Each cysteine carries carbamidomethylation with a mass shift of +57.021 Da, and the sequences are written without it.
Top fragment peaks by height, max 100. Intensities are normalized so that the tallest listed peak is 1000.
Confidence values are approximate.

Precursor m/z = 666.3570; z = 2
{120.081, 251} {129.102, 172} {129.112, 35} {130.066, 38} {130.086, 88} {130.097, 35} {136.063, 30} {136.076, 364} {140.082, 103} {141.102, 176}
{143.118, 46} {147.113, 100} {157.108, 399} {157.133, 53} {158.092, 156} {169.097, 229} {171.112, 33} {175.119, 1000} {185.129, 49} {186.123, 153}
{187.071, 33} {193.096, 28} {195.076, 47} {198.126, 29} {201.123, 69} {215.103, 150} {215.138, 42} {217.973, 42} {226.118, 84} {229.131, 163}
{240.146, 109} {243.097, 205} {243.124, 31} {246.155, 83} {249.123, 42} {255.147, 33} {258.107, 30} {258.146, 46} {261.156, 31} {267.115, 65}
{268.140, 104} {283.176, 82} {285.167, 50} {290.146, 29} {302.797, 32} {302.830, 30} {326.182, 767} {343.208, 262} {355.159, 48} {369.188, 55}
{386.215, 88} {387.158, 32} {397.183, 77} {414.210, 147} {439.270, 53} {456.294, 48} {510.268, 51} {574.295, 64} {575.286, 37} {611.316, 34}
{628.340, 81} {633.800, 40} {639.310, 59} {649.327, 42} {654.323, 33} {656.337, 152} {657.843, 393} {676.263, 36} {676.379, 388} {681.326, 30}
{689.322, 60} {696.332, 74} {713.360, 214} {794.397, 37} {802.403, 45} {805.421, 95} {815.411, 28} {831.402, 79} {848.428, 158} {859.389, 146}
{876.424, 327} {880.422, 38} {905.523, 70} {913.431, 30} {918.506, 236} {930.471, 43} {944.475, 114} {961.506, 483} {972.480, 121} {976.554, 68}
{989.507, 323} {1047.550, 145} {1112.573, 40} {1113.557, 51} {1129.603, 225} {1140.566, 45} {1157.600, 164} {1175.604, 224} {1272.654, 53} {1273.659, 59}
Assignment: RQELEGYLPAR (prob. 99%)
Molecular formula: C58H94N18O18
Calculated monoisotopic mass: 1330.6993 Da
Mass error: +0.1 ppm
Intensity explained: 70%
Bond coverage: 10 of 10
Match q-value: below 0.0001
Protein: Pyruvate dehydrogenase E1 component (aceE, B4F0Y8)
Precursor neutral mass: 1330.699 Da
Residues the ladder does not order: none
Fragment annotation: a1 at 129.112, Imm-Y at 136.076, internal-PA-CO at 141.102, y1-H2O at 157.108, y1-NH3 at 158.092, internal-PA at 169.097, y1 at 175.119, internal-EG at 187.071, y2-NH3 at 229.131, y2 at 246.155, internal-QE at 258.107, b2-NH3 at 268.140, b2 at 285.167, y3-NH3 at 326.182, y3 at 343.208, a3 at 386.215, b3-NH3 at 397.183, b3 at 414.210, y4-NH3 at 439.270, y4 at 456.294, b4-NH3 at 510.268, a5 at 628.340, b5-NH3 at 639.310, b5 at 656.337, parent-NH3++ at 657.843, y6 at 676.379, b6-NH3 at 696.332, b6 at 713.360, y7 at 805.421, a7 at 848.428, b7-NH3 at 859.389, b7 at 876.424, y8 at 918.506, a8 at 961.506, b8-NH3 at 972.480, b8 at 989.507, y9 at 1047.550, a10 at 1129.603, b10-NH3 at 1140.566, b10 at 1157.600, y10 at 1175.604

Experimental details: Organisms in this study: Candida albicans and Proteus mirabilis HI4320. Conditions of this sample: strain: HI4320; medium: KBM cell culture medium; treatment: none (unconditioned medium); time: 5 h. Peptides were produced with trypsin as the protease. The experiment used Q Exactive HF as its mass spectrometer.